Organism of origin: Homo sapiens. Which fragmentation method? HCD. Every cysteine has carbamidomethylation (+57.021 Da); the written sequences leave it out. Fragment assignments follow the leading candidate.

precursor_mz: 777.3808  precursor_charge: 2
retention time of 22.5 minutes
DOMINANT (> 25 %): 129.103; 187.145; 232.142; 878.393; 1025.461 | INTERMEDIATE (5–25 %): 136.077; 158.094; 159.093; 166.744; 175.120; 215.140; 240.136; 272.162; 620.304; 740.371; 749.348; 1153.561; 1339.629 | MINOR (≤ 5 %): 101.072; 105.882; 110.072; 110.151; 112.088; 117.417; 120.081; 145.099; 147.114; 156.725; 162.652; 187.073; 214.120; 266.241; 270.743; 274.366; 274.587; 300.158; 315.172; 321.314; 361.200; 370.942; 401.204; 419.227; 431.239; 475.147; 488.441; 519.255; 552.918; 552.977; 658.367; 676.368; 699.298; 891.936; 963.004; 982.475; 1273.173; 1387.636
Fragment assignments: 187.145: a2; 232.142: y2; 1025.461: y9; 878.393: y8; 215.140: b2; 272.162: b3; 175.120: y1; 749.348: y7; 620.304: y6; 1339.629: y12; 158.094: y1-NH3; 1153.561: y10; 120.081: Imm-F; 519.255: y5; 658.367: b6-H2O; 676.368: b6; 187.073: int GE; 300.158: int LGE; 401.204: b4; 112.088: Imm-R-NH3
First choice: TLGEKFEETTADGR (very likely)
Formula: C65H104N18O26
Matched intensity: 58%
From protein: Fatty acid-binding protein 5 (FABP5, Q01469)
Order taken from the database: T1-L2, T10-D12